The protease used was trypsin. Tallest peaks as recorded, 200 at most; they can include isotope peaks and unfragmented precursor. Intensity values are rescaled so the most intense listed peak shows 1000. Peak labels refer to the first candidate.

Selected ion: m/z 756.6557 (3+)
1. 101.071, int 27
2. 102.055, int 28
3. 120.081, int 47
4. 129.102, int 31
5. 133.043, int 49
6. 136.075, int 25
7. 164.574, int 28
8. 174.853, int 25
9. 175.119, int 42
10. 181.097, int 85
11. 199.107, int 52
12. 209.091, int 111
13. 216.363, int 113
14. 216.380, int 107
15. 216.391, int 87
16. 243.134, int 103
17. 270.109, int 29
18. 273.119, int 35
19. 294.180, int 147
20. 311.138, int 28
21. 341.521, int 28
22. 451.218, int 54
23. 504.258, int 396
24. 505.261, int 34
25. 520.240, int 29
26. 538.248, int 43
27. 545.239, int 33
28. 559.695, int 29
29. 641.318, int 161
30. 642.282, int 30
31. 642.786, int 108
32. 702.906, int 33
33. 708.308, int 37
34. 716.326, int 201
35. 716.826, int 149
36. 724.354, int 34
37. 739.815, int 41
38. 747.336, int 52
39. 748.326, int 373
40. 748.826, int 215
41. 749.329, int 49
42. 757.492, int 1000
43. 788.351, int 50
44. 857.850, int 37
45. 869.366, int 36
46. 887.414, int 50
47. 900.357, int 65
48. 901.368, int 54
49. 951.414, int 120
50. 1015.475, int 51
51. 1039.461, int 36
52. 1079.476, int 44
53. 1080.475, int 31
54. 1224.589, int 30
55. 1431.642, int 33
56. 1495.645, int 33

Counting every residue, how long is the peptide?
19 residues in total.

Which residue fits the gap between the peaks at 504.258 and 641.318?
A difference of 137.060 is observed; it matches histidine (H), residue mass 137.059.

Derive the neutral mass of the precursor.
By the relation M = (m/z − 1.00728) × 3, M is 2266.945 Da.

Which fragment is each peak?
m/z 101.071: immonium Q
m/z 102.055: a1
m/z 120.081: immonium F
m/z 133.043: immonium C(cam)
m/z 136.075: immonium Y
m/z 175.119: y1
m/z 199.107: a2
m/z 209.091: b2-H2O
m/z 243.134: int(IE)
m/z 270.109: int(PDG)
m/z 451.218: b4-H2O
m/z 504.258: y4
m/z 505.261: y4 M+1
m/z 538.248: b5-H2O
m/z 641.318: y5
m/z 642.282: y10++
m/z 716.326: y12-CH4SO++
m/z 716.826: y12-CH4SO++ M+1
m/z 724.354: y6-CH4SO
m/z 739.815: y12-NH3++
m/z 748.326: y12++
m/z 748.826: y12++ M+1
m/z 749.329: y12++ M+2
m/z 788.351: y6
m/z 887.414: y7-CH4SO
m/z 900.357: y15++
m/z 951.414: y7
m/z 1015.475: y8-CH4SO
m/z 1079.476: y8
m/z 1080.475: y8 M+1
m/z 1431.642: y12-CH4SO
m/z 1495.645: y12

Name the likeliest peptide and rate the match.
EPIESGC[+57.0215]PDGFQYM[+15.9949]HPTMR (firm, 99%)

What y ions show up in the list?
y1, y4, y5, y6, y7, y8, y10, y12 and y15.